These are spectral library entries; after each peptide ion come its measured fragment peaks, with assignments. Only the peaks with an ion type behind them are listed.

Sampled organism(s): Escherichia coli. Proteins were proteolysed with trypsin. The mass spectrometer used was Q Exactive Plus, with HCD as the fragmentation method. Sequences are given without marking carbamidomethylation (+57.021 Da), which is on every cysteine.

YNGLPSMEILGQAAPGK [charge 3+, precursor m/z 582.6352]
129.102	353	y1-18
130.086	59	y1-17
136.076	220	Imm-Y
147.112	170	y1
204.135	92	y2
257.124	101	internal GQA
278.113	60	b2
283.176	45	y3-18
299.173	52	internal LGQ
301.187	999	y3
335.136	190	b3
372.225	168	y4
420.223	106	a4
443.263	145	y5
445.176	135	internal PSME
448.220	61	b4
558.263	48	internal PSMEI
571.318	36	y6
615.285	38	b6-17
628.341	652	y7
741.429	217	y8
875.366	52	b8-17
892.395	122	b8
How sure: 99%

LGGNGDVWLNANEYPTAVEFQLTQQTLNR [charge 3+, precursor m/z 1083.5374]
252.133	158	internal PTA-18
270.144	70	internal PTA
276.135	84	internal FQ
289.162	589	y2
369.213	150	internal PTAV
402.246	276	y3
498.254	147	internal PTAVE
503.294	361	y4
631.354	385	y5
759.413	487	y6
781.362	94	b8-18
782.351	109	b8-17
799.373	160	b8
860.458	999	y7
912.446	112	b9
973.538	614	y8
1101.594	287	y9
1248.675	466	y10
1340.627	172	b13
1377.711	469	y11
1476.754	121	y12
1503.685	131	b14
1745.893	108	y15
How sure: 99%

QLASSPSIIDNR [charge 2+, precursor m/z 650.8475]
101.071	204	a1
175.120	637	y1
214.155	642	a2
242.150	593	b2
289.162	638	y2
296.160	206	b3-17
313.187	140	b3
404.190	183	y3
407.724	140	y7^2
641.837	754	p-18^2
717.378	142	y6
814.442	999	y7
901.461	206	y8
988.497	500	y9
1059.550	726	y10
How sure: 99%

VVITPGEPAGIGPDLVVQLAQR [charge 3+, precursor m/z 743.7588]
155.081	50	internal PG
171.149	296	a2
175.119	207	y1
185.165	45	internal VI-28
197.128	45	internal IT-18
199.144	371	b2
201.123	44	internal DL-28
213.086	126	internal PD
213.161	49	internal VI
215.139	233	internal IT
228.134	46	internal VQ
229.118	130	internal DL
270.108	219	internal GPD
284.123	187	internal PGE
303.177	244	y2
312.230	166	b3
326.171	96	internal PDL
339.204	44	internal PAGI
374.214	242	y3
383.193	129	internal IGPD
413.276	292	b4
425.239	51	internal PDLV
452.213	82	internal PGEPA
487.298	293	y4
509.235	46	internal PGEPAG
569.833	116	y10^2
598.343	103	y11^2
615.359	481	y5
678.388	50	b7-18
696.385	237	b7
714.425	999	y6
767.441	245	y15^2
813.495	417	y7
908.998	213	y18^2
921.507	139	b10
926.571	138	y8
1034.584	123	b11
1041.604	82	y9
1091.608	89	b12
1138.656	270	y10
1195.678	355	y11
1533.875	44	y15
How sure: 99%

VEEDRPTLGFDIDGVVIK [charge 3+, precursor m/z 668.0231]
147.113	285	y1
185.164	158	internal VI-28
201.123	999	a2
213.160	58	internal VI
215.138	210	internal TL
229.118	629	b2
256.165	54	internal GVV
260.197	250	y2
263.103	55	internal FD
359.265	214	y3
371.191	64	internal DGVV
515.354	449	y5
629.291	53	b5
630.382	439	y6
743.465	340	y7
765.440	110	y14^2
822.951	128	y15^2
827.394	103	b7
858.491	471	y8
878.468	139	y16-18^2
887.473	742	y16^2
940.481	151	b8
951.986	333	y17^2
997.491	317	b9
1005.559	101	y9
1062.582	127	y10
1144.557	59	b10
1259.593	329	b11
How sure: 99%